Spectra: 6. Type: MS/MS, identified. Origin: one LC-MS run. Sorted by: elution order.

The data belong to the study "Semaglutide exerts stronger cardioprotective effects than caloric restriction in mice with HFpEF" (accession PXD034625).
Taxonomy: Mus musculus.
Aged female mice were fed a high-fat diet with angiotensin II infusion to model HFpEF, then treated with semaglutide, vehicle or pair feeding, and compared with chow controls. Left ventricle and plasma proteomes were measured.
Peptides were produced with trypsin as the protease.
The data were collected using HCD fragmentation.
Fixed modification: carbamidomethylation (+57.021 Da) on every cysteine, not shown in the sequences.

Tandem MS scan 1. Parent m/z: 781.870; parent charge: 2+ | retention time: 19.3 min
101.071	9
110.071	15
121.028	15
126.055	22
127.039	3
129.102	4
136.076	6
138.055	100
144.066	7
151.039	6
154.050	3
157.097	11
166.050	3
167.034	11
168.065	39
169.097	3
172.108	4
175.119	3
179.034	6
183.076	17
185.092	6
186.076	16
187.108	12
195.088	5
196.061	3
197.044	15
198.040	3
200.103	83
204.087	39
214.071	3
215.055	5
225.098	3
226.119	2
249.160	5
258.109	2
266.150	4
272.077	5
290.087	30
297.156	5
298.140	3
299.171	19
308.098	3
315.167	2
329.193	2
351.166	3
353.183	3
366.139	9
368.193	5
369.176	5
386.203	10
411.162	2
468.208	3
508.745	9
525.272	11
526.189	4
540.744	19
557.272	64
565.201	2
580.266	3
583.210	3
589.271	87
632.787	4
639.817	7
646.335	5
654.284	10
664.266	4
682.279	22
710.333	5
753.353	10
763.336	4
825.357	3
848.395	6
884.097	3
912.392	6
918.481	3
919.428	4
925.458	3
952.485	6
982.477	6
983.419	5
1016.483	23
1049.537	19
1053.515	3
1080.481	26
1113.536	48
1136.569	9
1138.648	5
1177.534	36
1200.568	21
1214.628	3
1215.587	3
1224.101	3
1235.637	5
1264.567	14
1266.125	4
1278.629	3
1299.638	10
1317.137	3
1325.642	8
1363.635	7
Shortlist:
1. AQVSPPASDM(ox)LQM(ox)R | very high
Assigned peaks: 101.071 = immonium Q, 172.108 = a2, 175.119 = y1, 183.076 = b2-NH3, 200.103 = b2, 266.150 = internal PPA, 297.156 = internal QVS-H2O, 299.171 = b3, 315.167 = internal QVS, 353.183 = internal SPPA, 368.193 = b4-H2O, 369.176 = b4-NH3, 386.203 = b4, 468.208 = internal PPASD, 508.745 = y9-CH4SO^2+, 540.744 = y9^2+, 557.272 = y10-CH4SO^2+, 580.266 = y10-H2O^2+, 589.271 = y10^2+, 632.787 = y11^2+, 646.335 = y5-CH4SO, 710.333 = y5, 825.357 = y6, 848.395 = y7-CH4SO, 912.392 = y7, 919.428 = y8-CH4SO, 1016.483 = y9-CH4SO, 1080.481 = y9, 1113.536 = y10-CH4SO, 1177.534 = y10, 1200.568 = y11-CH4SO, 1264.567 = y11, 1299.638 = y12-CH4SO, 1363.635 = y12

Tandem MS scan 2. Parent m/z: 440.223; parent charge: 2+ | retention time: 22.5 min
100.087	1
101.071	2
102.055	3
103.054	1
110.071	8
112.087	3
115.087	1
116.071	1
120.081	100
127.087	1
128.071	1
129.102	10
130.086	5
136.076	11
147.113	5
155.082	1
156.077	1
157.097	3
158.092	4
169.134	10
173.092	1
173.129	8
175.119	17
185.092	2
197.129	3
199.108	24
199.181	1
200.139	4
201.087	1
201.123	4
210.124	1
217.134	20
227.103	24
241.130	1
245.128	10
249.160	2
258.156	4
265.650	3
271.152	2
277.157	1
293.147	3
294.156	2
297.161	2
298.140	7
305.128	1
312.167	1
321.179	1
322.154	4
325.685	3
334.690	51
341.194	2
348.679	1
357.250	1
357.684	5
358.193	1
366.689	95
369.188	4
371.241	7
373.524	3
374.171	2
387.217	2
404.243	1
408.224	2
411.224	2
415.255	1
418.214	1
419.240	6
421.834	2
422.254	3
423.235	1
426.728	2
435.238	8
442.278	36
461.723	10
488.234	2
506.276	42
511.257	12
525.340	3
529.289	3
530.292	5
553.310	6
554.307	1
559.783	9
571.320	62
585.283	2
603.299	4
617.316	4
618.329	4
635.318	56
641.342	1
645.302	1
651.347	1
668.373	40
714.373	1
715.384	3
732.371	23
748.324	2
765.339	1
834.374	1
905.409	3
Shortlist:
1. FPEALM(ox)R | very high
Assigned peaks: 102.055 = immonium E, 112.087 = immonium R-NH3, 120.081 = immonium F, 158.092 = y1-NH3, 173.092 = internal EA-CO, 175.119 = y1, 199.108 = internal PE-CO, 201.087 = internal EA, 217.134 = a2, 227.103 = internal PE, 245.128 = b2, 258.156 = y2-CH4SO, 298.140 = internal PEA, 305.128 = y2-NH3, 322.154 = y2, 334.690 = y6-CH4SO^2+, 357.684 = y6-H2O^2+, 366.689 = y6^2+, 371.241 = y3-CH4SO, 374.171 = b3, 408.224 = parent-CH4SO^2+, 411.224 = internal PEAL, 418.214 = y3-NH3, 435.238 = y3, 442.278 = y4-CH4SO, 506.276 = y4, 571.320 = y5-CH4SO, 635.318 = y5, 668.373 = y6-CH4SO, 732.371 = y6

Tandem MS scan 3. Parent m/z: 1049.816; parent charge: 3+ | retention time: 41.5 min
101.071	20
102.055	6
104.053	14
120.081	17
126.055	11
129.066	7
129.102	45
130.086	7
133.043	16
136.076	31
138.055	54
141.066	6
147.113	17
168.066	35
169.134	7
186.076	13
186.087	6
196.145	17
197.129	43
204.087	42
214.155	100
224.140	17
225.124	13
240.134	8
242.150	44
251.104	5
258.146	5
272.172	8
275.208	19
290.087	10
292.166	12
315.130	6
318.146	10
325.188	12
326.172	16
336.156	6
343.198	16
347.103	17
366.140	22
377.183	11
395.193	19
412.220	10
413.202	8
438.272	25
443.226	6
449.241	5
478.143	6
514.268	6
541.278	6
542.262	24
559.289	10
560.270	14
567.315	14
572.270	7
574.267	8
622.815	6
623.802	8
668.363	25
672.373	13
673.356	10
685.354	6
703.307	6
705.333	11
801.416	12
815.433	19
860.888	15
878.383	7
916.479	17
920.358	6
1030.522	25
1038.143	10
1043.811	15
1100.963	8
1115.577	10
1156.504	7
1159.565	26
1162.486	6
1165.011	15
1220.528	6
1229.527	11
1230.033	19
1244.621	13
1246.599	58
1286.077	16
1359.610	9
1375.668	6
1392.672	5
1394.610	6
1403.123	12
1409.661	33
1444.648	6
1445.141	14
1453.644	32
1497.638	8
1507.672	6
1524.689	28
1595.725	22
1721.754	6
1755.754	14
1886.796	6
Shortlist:
1. QLTSFIEKGQEMCADYSENTFTEYKK | very high
Assigned peaks: 101.071 = a1, 102.055 = immonium E, 104.053 = immonium M, 120.081 = immonium F, 129.102 = y1-H2O, 130.086 = y1-NH3, 133.043 = immonium C(cam), 136.076 = immonium Y, 147.113 = y1, 186.087 = internal GQ, 214.155 = a2, 224.140 = b2-H2O, 225.124 = b2-NH3, 240.134 = internal EK-H2O, 242.150 = b2, 251.104 = internal YS, 258.146 = internal EK, 275.208 = y2, 292.166 = internal YK, 315.130 = internal GQE, 318.146 = internal TSF-H2O, 325.188 = b3-H2O, 326.172 = b3-NH3, 336.156 = internal TSF, 343.198 = b3, 347.103 = internal CAD, 412.220 = b4-H2O, 413.202 = b4-NH3, 438.272 = y3, 443.226 = internal EKGQ, 449.241 = internal LTSF, 478.143 = internal MCAD, 559.289 = b5-H2O, 560.270 = b5-NH3, 567.315 = y4, 622.815 = b11-NH3^2+, 623.802 = y10^2+, 668.363 = y5, 672.373 = b6-H2O, 673.356 = b6-NH3, 705.333 = y11^2+, 801.416 = b7-H2O, 815.433 = y6, 860.888 = b15-H2O^2+, 878.383 = y14^2+, 916.479 = y7, 1030.522 = y8, 1043.811 = parent-H2O^3+, 1100.963 = y18^2+, 1115.577 = b10-NH3, 1156.504 = y19-NH3^2+, 1159.565 = y9, 1165.011 = y19^2+, 1220.528 = y20-H2O^2+, 1229.527 = y20^2+, 1230.033 = y20^2+ isotope, 1244.621 = b11-NH3, 1246.599 = y10, 1286.077 = y21^2+, 1359.610 = y22^2+, 1375.668 = b12-NH3, 1394.610 = y23-NH3^2+, 1403.123 = y23^2+, 1409.661 = y11, 1444.648 = y24-H2O^2+, 1445.141 = y24-NH3^2+, 1453.644 = y24^2+, 1507.672 = y12-NH3, 1524.689 = y12, 1595.725 = y13, 1721.754 = b15-NH3, 1755.754 = y14, 1886.796 = y15

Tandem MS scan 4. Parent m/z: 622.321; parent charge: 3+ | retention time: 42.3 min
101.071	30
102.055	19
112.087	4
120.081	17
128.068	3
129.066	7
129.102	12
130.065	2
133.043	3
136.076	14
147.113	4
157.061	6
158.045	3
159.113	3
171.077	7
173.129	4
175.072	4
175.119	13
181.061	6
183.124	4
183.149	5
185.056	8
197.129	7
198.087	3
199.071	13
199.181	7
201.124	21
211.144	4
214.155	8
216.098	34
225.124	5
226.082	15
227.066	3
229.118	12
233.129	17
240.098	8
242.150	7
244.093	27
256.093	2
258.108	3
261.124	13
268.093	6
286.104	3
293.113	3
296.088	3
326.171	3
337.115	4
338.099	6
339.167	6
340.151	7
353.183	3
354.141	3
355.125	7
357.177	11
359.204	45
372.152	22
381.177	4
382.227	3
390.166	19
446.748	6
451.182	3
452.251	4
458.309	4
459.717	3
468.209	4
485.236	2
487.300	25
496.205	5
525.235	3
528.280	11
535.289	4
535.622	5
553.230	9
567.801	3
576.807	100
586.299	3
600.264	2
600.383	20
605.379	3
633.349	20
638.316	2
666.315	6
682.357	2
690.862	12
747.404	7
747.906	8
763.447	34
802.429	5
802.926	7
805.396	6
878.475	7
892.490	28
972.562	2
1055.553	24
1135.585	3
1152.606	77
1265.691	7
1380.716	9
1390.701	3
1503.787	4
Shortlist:
1. NEQLDLPYEYLKPSR | very high
Assigned peaks: 101.071 = immonium Q, 102.055 = immonium E, 112.087 = immonium R-NH3, 136.076 = immonium Y, 175.119 = y1, 183.149 = internal LP-CO, 201.124 = internal LD-CO, 211.144 = internal LP, 214.155 = internal QL-CO, 216.098 = a2, 226.082 = b2-H2O, 227.066 = b2-NH3, 229.118 = internal LD, 233.129 = internal PY-CO, 240.098 = internal EQ-H2O, 242.150 = internal QL, 244.093 = b2, 258.108 = internal EQ, 261.124 = internal PY, 293.113 = internal YE, 326.171 = internal DLP, 354.141 = b3-H2O, 355.125 = b3-NH3, 357.177 = internal QLD, 359.204 = y3, 372.152 = b3, 382.227 = y6^2+, 390.166 = internal PYE, 446.748 = y7^2+, 468.209 = b4-NH3, 485.236 = b4, 487.300 = y4, 528.280 = y8^2+, 553.230 = internal PYEY, 567.801 = y9-H2O^2+, 576.807 = y9^2+, 600.264 = b5, 600.383 = y5, 633.349 = y10^2+, 666.315 = internal PYEYL, 690.862 = y11^2+, 747.404 = y12^2+, 747.906 = y12^2+ isotope, 763.447 = y6, 802.429 = y13-H2O^2+, 802.926 = y13-NH3^2+, 892.490 = y7, 1055.553 = y8, 1135.585 = y9-NH3, 1152.606 = y9, 1265.691 = y10, 1380.716 = y11

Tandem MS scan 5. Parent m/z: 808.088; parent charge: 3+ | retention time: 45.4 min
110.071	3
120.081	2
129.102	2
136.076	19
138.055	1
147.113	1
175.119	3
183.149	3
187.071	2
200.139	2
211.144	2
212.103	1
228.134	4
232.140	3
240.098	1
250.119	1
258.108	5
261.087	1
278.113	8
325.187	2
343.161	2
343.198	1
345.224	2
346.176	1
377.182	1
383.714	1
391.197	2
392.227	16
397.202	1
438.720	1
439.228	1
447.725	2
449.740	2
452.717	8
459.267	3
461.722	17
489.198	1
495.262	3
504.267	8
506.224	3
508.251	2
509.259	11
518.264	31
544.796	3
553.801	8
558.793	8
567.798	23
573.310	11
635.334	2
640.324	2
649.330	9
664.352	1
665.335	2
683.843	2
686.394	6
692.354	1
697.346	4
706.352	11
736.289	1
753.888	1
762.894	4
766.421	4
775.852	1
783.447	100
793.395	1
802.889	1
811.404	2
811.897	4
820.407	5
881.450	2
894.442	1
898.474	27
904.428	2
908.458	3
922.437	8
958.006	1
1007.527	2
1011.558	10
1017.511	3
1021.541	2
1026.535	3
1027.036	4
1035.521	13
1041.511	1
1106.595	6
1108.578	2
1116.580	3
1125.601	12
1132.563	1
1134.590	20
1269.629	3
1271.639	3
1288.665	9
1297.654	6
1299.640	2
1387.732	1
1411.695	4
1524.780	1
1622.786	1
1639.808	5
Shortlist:
1. EGAIHREELVYNLDPLNNLGR | very high
Assigned peaks: 110.071 = immonium H, 136.076 = immonium Y, 175.119 = y1, 183.149 = internal PL-CO, 187.071 = b2, 200.139 = internal NL-CO, 211.144 = internal PL, 228.134 = internal NL, 232.140 = y2, 240.098 = b3-H2O, 250.119 = internal YN-CO, 258.108 = b3, 278.113 = internal YN, 325.187 = internal PLN, 343.161 = internal NLD, 345.224 = y3, 377.182 = internal VYN, 383.714 = y7-NH3^2+, 391.197 = internal YNL, 392.227 = y7^2+, 397.202 = b7^2+, 439.228 = internal PLNN, 449.740 = y8^2+, 452.717 = b8-H2O^2+, 459.267 = y4, 461.722 = b8^2+, 506.224 = internal YNLD, 508.251 = b5, 509.259 = b9-H2O^2+, 518.264 = b9^2+, 558.793 = b10-H2O^2+, 567.798 = b10^2+, 573.310 = y5, 640.324 = b11-H2O^2+, 649.330 = b11^2+, 664.352 = b6, 686.394 = y6, 697.346 = b12-H2O^2+, 706.352 = b12^2+, 753.888 = b13-H2O^2+, 762.894 = b13^2+, 766.421 = y7-NH3, 783.447 = y7, 793.395 = b7, 811.404 = b14-H2O^2+, 811.897 = b14-NH3^2+, 820.407 = b14^2+, 881.450 = y8-NH3, 894.442 = a8, 898.474 = y8, 904.428 = b8-H2O, 922.437 = b8, 958.006 = y16^2+, 1007.527 = a9, 1011.558 = y9, 1017.511 = b9-H2O, 1026.535 = y17^2+, 1027.036 = y17^2+ isotope, 1035.521 = b9, 1106.595 = a10, 1108.578 = y10-NH3, 1116.580 = b10-H2O, 1125.601 = y10, 1134.590 = b10, 1271.639 = y11-NH3, 1288.665 = y11, 1297.654 = b11, 1387.732 = y12, 1411.695 = b12, 1524.780 = b13, 1622.786 = b14-NH3, 1639.808 = b14

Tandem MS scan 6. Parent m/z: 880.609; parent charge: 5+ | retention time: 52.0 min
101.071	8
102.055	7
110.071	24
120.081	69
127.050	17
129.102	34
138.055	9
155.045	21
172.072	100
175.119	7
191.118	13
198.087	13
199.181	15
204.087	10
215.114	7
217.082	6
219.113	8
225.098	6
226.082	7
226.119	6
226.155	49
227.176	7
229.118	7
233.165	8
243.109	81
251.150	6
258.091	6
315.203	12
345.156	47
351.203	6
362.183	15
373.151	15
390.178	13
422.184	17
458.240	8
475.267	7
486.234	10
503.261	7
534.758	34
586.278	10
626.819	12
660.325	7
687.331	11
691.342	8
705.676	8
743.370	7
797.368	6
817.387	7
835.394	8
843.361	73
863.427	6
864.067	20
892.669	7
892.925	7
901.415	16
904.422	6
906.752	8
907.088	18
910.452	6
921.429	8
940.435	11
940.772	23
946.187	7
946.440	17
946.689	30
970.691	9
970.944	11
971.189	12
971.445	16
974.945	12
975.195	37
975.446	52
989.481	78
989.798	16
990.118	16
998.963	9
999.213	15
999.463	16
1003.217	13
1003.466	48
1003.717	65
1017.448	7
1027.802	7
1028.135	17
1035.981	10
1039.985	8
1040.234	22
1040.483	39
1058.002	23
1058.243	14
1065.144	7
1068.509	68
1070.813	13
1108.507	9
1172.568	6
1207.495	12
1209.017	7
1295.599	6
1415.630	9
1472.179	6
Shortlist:
1. GNAFLDTDNKIEDFTQSCDLHPGDDLVEALPKPCPGCPR | very high
Assigned peaks: 101.071 = immonium Q, 102.055 = immonium E, 110.071 = immonium H, 120.081 = immonium F, 155.045 = b2-NH3, 172.072 = b2, 175.119 = y1, 191.118 = internal AF-CO, 215.114 = a3, 217.082 = internal DT, 219.113 = internal AF, 225.098 = b3-H2O, 226.082 = b3-NH3, 226.155 = internal PK, 229.118 = internal LD, 243.109 = b3, 251.150 = internal LH, 258.091 = internal PC, 362.183 = a4, 373.151 = b4-NH3, 390.178 = b4, 422.184 = y7^2+, 475.267 = a5, 486.234 = y8^2+, 503.261 = b5, 534.758 = y9^2+, 586.278 = y5, 626.819 = y11^2+, 691.342 = y12^2+, 705.676 = y19^3+, 743.370 = y20^3+, 843.361 = y7, 864.067 = y23^3+, 906.752 = y24^3+, 907.088 = y24^3+ isotope, 940.435 = y25^3+, 940.772 = y25^3+ isotope, 989.481 = y18^2+, 1027.802 = y27^3+, 1028.135 = y27^3+ isotope, 1058.002 = y19^2+, 1068.509 = y9, 1070.813 = y28^3+, 1108.507 = y29^3+, 1172.568 = b11-NH3, 1295.599 = y23^2+